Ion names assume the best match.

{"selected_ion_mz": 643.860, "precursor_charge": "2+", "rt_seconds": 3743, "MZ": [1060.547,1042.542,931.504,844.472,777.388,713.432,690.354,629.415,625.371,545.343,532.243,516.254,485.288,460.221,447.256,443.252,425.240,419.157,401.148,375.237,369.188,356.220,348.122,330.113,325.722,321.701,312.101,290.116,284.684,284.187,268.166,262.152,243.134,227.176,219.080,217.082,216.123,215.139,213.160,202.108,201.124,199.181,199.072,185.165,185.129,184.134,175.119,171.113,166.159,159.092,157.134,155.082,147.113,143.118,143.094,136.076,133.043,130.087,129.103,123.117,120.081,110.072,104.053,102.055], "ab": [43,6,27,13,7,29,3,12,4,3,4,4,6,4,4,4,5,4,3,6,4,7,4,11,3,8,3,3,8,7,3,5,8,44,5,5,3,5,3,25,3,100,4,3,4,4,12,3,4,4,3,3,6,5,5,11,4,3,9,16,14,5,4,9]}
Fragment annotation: 175.119 = y1 +R | 262.152 = y2 +S | 375.237 = y3 +I | 545.343 = y5 +GI | 321.701 = y6^2+ +P | 713.432 = y7 +A | 844.472 = y8 +M | 931.504 = y9 +S | 1060.547 = y10 +E | 227.176 = b2 +LI | 356.220 = b3 +E | 443.252 = b4 +S | 625.371 = y6-NH3 | 1042.542 = y10-H2O | 425.240 = b4-H2O | 199.181 = a2 | 143.118 = GI-CO internal | 155.082 = PG internal | 171.113 = GI internal | 199.072 = ES-H2O internal | 201.124 = IS internal | 215.139 = IE-CO internal | 217.082 = ES internal | 219.080 = SM internal | 243.134 = IE internal | 268.166 = PGI internal | 290.116 = SMA internal | 330.113 = ESM-H2O internal | 348.122 = ESM internal | 419.157 = ESMA internal | 102.055 = imm. E | 104.053 = imm. M
Putative peptide: LIESMAPGIISR, confident, 99%
Modifications: none
Share of listed intensity explained: 67%
Backbone bonds with an ion: 9 of 11
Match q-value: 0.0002
Source protein: ATP synthase subunit alpha, chloroplastic (atpA, D1J797)
Location: 127-138
Observed mass: 1285.705 Da

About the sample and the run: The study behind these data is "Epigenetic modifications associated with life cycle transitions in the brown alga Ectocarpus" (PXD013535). The analysed material came from Ectocarpus siliculosus. The protease here was trypsin. Run on Q Exactive HF-X, fragmented with HCD.